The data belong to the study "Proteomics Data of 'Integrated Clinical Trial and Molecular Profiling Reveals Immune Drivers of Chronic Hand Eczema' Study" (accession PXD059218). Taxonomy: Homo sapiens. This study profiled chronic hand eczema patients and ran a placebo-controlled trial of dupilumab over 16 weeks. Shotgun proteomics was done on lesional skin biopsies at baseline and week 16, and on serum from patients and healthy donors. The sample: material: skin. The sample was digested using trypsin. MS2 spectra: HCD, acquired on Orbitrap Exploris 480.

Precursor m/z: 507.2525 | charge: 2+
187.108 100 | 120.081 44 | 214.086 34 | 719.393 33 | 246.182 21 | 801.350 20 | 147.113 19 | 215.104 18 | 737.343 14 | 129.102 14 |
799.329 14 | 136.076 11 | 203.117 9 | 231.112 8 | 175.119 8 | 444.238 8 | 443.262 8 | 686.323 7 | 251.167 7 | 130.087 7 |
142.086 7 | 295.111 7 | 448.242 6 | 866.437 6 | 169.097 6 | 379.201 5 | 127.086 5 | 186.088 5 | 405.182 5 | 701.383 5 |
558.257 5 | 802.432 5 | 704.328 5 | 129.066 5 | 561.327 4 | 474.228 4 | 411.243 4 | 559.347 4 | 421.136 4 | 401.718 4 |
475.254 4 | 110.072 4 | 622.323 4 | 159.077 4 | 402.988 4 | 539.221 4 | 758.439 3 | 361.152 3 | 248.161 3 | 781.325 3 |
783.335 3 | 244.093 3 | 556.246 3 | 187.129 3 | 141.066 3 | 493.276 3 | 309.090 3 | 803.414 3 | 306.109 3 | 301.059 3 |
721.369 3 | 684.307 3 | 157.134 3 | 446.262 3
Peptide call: FM(+15.99)GTISDVK
How sure: 99%
Mods: oxidation on M2; Precursor error: +0.5 ppm; Explained intensity: 32%; Cleavages seen: 6 of 8; Protein match: C-type lectin domain family 4 member K (CD207, Q9UJ71); Residues: 67-75; Taxon: Homo sapiens; Order not shown by the fragments: G3-T4, S6-D7
Peak labels: 120.081 is imm. F, 129.102 is y1-H2O, 130.087 is y1-NH3, 147.113 is y1, 231.112 is b2-CH4SO, 246.182 is y2, 295.111 is b2, 448.242 is y4, 475.254 is precursor-CH4SO²⁺, 561.327 is y5, 701.383 is y7-H2O, 704.328 is b7-CH4SO, 719.393 is y7, 802.432 is y8-CH4SO, 866.437 is y8